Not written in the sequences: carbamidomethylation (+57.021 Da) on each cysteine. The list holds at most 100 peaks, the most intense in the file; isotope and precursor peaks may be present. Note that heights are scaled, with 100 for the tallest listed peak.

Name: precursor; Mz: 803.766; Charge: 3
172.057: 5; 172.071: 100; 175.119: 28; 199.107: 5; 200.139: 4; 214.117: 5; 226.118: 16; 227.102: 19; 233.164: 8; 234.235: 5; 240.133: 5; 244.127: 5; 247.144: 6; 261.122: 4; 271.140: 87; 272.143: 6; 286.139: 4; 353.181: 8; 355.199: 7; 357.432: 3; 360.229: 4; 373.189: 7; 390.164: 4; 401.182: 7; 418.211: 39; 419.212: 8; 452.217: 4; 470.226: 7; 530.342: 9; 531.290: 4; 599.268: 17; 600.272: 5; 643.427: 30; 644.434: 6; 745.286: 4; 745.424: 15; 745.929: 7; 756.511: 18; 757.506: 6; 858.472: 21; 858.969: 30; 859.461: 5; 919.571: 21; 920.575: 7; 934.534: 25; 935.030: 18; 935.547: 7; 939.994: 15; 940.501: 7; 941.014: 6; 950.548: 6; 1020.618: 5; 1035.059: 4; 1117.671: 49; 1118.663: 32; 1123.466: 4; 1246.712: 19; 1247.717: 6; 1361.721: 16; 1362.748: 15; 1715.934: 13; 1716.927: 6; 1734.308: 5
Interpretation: (carb)-QVFLYPEKDEPTYILNIKR
Match probability: 99%
Modified residues: carbamylation on the N-terminus | Elemental formula: C112H173N27O32 | Calculated monoisotopic mass: 2408.2740 Da | Intensity explained: 76% | Backbone bonds with an ion: 15 of 18 | Protein's organism: Homo sapiens | Measured neutral mass: 2408.276 Da | Order not fixed by the main ion series: P6-E7, N16-K18
Fragment ions:
  172.071 b1
  175.119 y1
  199.107 int(PT)
  200.139 y3-NH3^2+
  227.102 int(PE)
  244.127 int(KD)
  247.144 int(VF)
  261.122 int(YP)
  271.140 b2
  272.143 b2 isotope
  355.199 int(PEK)
  360.229 int(VFL)
  390.164 int(YPE)
  401.182 b3-NH3
  418.211 b3
  419.212 b3 isotope
  470.226 int(PEKD)
  530.342 y4
  531.290 b4
  599.268 int(PEKDE)
  600.272 int(PEKDE) isotope
  643.427 y5
  644.434 y5 isotope
  745.424 y12^2+
  745.929 y12^2+ isotope
  756.511 y6
  858.472 y14^2+
  858.969 y14^2+ isotope
  919.571 y7
  920.575 y7 isotope
  939.994 y15^2+
  940.501 y15^2+ isotope
  1020.618 y8
  1117.671 y9
  1246.712 y10
  1247.717 y10 isotope
  1361.721 y11
  1715.934 y14
  1716.927 y14 isotope

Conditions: The material is from Homo sapiens. Sample details: material: lung tissue; clinical group: adjacent non-tumor lung; method: label-free LC-MS/MS, Q Exactive, basic reversed-phase fractionation; fraction: bRPLC fraction 06. Peptides were generated by digestion with trypsin. Fragmentation type: HCD.